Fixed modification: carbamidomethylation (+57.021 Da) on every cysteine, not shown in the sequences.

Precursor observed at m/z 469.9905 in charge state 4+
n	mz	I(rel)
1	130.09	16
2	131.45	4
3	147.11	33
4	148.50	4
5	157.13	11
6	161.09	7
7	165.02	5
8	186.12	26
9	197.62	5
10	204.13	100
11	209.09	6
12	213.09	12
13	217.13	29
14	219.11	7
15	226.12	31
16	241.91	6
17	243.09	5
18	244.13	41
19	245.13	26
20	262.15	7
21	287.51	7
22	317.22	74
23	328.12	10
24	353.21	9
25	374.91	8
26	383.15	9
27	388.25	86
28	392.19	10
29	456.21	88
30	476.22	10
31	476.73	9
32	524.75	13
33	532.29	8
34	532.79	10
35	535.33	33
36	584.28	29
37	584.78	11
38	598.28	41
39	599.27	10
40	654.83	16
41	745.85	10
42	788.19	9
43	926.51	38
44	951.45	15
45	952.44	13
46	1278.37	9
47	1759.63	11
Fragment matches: y(1) +K = 147.11, y(2) +G = 204.13, y(3) +L = 317.22, y(4) +A = 388.25, y(5) +F = 535.33, y(8) +PFF = 926.51, y(9)^2+ +H = 532.29, y(11)^2+ +NM = 654.83, b(2) +KD = 244.13, b(4) +PD = 456.21, b(8)^2+ = 476.22, b(9)^2+ +P = 524.75, b(10)^2+ +F = 598.28, y(1)-NH3 = 130.09, y(2)-H2O = 186.12, b(2)-H2O = 226.12, internal-DP = 213.09, internal-PF-CO = 217.13, internal-FA = 219.11, internal-PF = 245.13, internal-DPD = 328.12, internal-NMH = 383.15, internal-PFF = 392.19, y(9)^2+ M+1 = 532.79
What it could be:
1. KDPDINMHPFFFALGK (near certain, 99%)
Calculated monoisotopic mass: 1875.9342 Da; Backbone bonds with an ion: 12 of 15; Species: Homo sapiens; Observed mass: 1875.933 Da

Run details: The sample derives from Homo sapiens. Sample conditions: strain: K562; treatment: none (nuclear proteome); extract: nuclear extract, FASP digest; method: label-free, SAX fractionation; fraction: SAX pH 5. The digestion used trypsin. The technique used to fragment the peptides was HCD.